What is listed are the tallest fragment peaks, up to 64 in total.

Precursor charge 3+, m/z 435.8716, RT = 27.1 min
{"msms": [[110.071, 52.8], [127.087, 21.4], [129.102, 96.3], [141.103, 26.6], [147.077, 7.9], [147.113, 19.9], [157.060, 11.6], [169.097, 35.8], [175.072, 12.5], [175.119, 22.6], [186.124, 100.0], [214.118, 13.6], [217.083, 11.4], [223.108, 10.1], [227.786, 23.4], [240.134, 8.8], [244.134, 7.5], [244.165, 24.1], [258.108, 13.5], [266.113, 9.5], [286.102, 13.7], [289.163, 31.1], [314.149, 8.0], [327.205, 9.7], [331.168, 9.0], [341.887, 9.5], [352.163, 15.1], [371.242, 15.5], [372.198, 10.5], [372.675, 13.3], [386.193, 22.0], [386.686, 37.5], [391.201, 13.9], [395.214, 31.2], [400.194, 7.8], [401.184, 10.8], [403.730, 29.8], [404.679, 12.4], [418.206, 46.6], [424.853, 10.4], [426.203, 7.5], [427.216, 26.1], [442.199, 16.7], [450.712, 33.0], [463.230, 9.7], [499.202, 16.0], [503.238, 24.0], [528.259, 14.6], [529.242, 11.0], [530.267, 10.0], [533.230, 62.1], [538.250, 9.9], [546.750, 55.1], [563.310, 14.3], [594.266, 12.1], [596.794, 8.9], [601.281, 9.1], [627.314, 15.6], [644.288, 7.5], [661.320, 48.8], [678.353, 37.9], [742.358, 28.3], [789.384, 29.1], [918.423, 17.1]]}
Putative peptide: NVSSEQKDENR (confidence 99%)
Mods: none; Monoisotopic mass: 1304.5957 Da; Error: -2.1 ppm; Explained intensity: 45%; Source protein: MAP/microtubule affinity-regulating kinase 3 (Mark3, Q03141); Precursor neutral mass: 1304.593 Da; Order taken from the database: N1-V2
Fragment ions: 147.077 (int. SS-CO), 157.060 (int. SS-H2O), 175.072 (int. SS), 175.119 (y1+), 186.124 (a2+), 214.118 (b2+), 217.083 (int. SE), 258.108 (int. EQ), 289.163 (y2+), 331.168 (y5++), 386.193 (y6-H2O++), 386.686 (y6-NH3++), 400.194 (y3-H2O+), 401.184 (y3-NH3+), 418.206 (y3+), 450.712 (y7-H2O++), 503.238 (y8++), 533.230 (y4+), 546.750 (y9++), 644.288 (y5-NH3+), 661.320 (y5+), 789.384 (y6+), 918.423 (y7+)

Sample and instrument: Source organism: Mus musculus. Proteins were subjected to digestion with trypsin. Acquired on Orbitrap Exploris 480 with HCD.